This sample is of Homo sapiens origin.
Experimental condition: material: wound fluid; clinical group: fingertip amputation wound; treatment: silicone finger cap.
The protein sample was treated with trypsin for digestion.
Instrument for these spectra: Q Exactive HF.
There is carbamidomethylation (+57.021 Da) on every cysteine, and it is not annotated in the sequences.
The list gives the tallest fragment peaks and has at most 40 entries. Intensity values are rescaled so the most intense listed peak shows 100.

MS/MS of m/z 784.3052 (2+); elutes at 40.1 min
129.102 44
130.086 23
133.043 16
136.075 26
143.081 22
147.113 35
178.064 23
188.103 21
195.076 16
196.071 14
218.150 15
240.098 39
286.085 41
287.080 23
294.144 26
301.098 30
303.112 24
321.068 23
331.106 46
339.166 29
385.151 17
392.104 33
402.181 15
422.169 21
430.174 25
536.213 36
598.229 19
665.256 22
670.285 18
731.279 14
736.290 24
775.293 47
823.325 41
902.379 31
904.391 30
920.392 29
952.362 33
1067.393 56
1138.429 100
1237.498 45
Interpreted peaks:
mz,ion
952.362,y8
1067.393,y9
731.279,b6
598.229,b5-H2O
775.293,p-H2O^2
136.075,Imm-Y
Best candidate: (+42.01)-LDETDDPDDYGDR
Reliability: 0.35
Observed mass: 1566.596 Da